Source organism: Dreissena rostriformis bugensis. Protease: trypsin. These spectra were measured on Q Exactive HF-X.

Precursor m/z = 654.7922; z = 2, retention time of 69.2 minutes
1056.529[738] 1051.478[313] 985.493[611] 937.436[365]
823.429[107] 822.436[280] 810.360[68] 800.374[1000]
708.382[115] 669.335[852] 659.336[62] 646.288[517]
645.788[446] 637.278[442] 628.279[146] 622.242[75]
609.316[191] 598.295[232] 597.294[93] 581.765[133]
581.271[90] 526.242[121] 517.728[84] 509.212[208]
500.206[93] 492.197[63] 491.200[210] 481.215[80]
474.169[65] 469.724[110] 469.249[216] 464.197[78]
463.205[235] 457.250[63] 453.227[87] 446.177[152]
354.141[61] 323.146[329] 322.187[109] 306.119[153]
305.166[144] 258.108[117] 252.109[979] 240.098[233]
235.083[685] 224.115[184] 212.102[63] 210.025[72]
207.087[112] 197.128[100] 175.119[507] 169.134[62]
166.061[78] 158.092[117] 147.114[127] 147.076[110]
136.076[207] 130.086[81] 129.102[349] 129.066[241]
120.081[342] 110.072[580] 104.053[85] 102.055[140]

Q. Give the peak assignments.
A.
102.06,a1+
104.05,imm M
110.07,imm H
120.08,imm F
158.09,y1-NH3+
175.12,y1+
240.10,b2-H2O+
258.11,b2+
322.19,y2+
354.14,b3-H2O+
481.22,a4+
491.20,b4-H2O+
509.21,b4+
517.73,y8-NH3++
526.24,y8++
581.27,y4-NH3+
581.77,y9-NH3++
598.30,y4+
622.24,b5-H2O+
645.79,precursor-H2O++
646.29,precursor-H2O++ isotope
669.34,y5+
800.37,y6+
937.44,y7+
1051.48,y8+

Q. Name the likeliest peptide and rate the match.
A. EQNHMAEFFR - secure
Probably mixed in: NHAYNVGVMFR, 2+, precursor 654.32. Ions: b2+ 252.11, b3+ 323.15, y3+ 453.23, y5+ 609.32, y6+ 708.38, y8+ 985.49, y9+ 1056.53